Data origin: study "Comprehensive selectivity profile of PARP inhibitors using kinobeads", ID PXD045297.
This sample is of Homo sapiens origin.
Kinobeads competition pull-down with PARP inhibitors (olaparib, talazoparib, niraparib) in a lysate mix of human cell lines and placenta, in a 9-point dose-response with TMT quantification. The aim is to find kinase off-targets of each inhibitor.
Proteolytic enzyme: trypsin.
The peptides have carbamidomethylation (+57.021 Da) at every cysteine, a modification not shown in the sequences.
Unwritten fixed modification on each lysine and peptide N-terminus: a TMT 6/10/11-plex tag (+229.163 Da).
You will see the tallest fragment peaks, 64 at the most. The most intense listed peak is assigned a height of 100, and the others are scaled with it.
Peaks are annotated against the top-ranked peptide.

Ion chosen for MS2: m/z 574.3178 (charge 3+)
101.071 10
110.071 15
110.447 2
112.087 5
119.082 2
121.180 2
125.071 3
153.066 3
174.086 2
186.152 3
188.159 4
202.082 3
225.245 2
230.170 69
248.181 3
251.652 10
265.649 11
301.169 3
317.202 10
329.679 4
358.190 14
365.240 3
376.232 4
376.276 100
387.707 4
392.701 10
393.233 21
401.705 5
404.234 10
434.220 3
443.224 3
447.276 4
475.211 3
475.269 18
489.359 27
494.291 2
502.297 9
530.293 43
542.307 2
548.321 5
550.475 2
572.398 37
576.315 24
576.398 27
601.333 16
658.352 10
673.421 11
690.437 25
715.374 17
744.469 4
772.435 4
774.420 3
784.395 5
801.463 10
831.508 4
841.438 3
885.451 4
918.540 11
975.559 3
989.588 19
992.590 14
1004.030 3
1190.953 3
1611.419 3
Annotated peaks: 376.276 [y1], 230.170 [whole tag], 530.293 [b2], 489.359 [y2], 576.398 [y3], 690.437 [y4], 393.233 [b1], 715.374 [b5], 601.333 [b3], 110.071 [imm. H], 358.190 [b5 2+], 265.649 [b2 2+], 658.352 [b4], 392.701 [b6-H2O 2+], 801.463 [y5-NH3], 101.071 [imm. Q], 502.297 [a2], 401.705 [b6 2+], 784.395 [b6-H2O], 329.679 [b4 2+], 885.451 [b7-H2O], 301.169 [b3 2+], 443.224 [b7-H2O 2+], 202.082 [internal NS], 365.240 [a1], 174.086 [internal NS-CO]
Peptide call: YHAGGSTQNSIK
Reliability: secure
Monoisotopic mass: 1719.9310 Da
Matched intensity: 65%
Bonds covered: 10 of 11
Protein: Adenosine kinase (ADK, P55263)
Organism: Homo sapiens